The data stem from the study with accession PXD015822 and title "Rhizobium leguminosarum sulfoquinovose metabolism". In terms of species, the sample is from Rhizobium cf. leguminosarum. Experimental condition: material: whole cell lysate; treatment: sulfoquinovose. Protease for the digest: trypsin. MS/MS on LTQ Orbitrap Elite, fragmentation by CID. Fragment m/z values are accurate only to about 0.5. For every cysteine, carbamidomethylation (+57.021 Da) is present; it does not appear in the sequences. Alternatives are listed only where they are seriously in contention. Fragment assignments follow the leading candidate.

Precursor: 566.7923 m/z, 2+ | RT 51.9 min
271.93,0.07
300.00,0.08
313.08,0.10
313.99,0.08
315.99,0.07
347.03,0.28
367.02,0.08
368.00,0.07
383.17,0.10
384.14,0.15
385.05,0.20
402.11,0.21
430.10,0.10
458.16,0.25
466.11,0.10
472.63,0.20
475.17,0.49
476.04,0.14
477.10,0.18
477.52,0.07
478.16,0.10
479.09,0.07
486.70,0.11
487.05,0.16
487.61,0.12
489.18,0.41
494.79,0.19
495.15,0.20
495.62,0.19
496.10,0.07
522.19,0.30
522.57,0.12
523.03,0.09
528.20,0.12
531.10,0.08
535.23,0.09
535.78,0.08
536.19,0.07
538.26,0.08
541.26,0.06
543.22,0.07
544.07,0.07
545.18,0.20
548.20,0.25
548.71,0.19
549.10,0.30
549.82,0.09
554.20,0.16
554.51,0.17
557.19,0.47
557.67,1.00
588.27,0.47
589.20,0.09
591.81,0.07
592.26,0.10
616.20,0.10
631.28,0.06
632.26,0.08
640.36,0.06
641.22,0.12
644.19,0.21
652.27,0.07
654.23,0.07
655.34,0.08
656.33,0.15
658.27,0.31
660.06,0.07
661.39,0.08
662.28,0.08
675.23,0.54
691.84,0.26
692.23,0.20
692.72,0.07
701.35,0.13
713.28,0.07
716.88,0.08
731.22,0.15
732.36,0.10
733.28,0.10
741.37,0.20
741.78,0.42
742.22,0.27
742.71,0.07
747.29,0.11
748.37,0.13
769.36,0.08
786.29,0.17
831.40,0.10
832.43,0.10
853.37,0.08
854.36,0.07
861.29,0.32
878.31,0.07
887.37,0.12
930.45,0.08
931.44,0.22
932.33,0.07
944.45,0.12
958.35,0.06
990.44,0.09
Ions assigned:
y3+	347.03
y4-NH3+	458.16
y4+	475.17
y4+ isotope	476.04
y9++	538.26
b5+	545.18
parent-H2O++	557.67
y5+	588.27
y5+ isotope	589.20
b6-H2O+	640.36
b6-NH3+	641.22
b6+	658.27
y6+	701.35
b7-NH3+	769.36
b7+	786.29
b8+	887.37
a9+	930.45
y8+	944.45
b9+	958.35
Call: GMDQLLQTAR
Estimated confidence: 99%
Runners-up: none
Formula: C46H81N15O16S
Mass error: -0.5 ppm
Precursor neutral mass: 1131.570 Da
Order not fixed by the main ion series: D3-Q4